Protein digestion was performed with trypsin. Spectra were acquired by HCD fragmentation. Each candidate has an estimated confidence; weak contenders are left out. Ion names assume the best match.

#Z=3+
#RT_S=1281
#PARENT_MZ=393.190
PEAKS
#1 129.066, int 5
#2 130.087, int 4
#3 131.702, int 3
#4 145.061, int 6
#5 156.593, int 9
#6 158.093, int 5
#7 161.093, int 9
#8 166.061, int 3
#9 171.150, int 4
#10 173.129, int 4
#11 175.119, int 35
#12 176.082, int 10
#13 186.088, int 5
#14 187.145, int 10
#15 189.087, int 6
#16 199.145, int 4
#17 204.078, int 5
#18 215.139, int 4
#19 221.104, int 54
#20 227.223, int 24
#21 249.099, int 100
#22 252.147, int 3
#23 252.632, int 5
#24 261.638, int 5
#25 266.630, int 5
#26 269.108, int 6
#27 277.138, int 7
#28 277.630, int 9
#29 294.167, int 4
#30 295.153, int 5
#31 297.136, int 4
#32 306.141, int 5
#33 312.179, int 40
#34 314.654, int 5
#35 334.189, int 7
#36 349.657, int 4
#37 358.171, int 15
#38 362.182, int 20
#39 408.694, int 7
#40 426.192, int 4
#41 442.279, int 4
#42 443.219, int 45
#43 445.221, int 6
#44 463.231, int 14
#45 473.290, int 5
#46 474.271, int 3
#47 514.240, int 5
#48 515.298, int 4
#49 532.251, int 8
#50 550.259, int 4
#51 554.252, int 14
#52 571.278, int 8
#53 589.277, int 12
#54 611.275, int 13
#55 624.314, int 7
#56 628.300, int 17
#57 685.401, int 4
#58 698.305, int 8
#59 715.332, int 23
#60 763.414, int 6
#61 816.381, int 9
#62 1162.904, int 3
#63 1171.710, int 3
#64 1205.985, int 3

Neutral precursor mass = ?
A neutral mass of 1176.548 Da follows from (m/z − 1.00728) × 3.

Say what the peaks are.
175.119 is y1 +R | 312.179 is y2 +H | 156.593 is y2++ | 443.219 is y3 +M | 571.278 is y4 +Q | 628.300 is y5 +G | 314.654 is y5++ | 715.332 is y6 +S | 358.171 is y6++ | 816.381 is y7 +T | 408.694 is y7++ | 249.099 is b2 +(pyro)-QH | 362.182 is b3 +I | 463.231 is b4 +T | 550.259 is b5 +S | 158.093 is y1-NH3 | 294.167 is y2-H2O | 295.153 is y2-NH3 | 426.192 is y3-NH3 | 554.252 is y4-NH3 | 277.630 is y4-NH3++ | 611.275 is y5-NH3 | 306.141 is y5-NH3++ | 698.305 is y6-NH3 | 349.657 is y6-NH3++ | 445.221 is b4-H2O | 532.251 is b5-H2O | 266.630 is b5-H2O++ | 589.277 is b6-H2O | 221.104 is a2 | 334.189 is a3 | 145.061 is internal SG | 161.093 is internal TS-CO | 186.088 is internal GQ | 187.145 is internal IT-CO | 189.087 is internal TS | 215.139 is internal IT | 269.108 is internal MH

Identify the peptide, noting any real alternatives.
(pyro)-QHITSGQMHR - 99%

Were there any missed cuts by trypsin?
No site was missed.

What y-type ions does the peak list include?
y1, y2, y3, y4, y5, y6 and y7.

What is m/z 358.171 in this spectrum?
The identity of the m/z 358.171 peak is y6++: the last 6 residues (SGQMHR), charge 2+.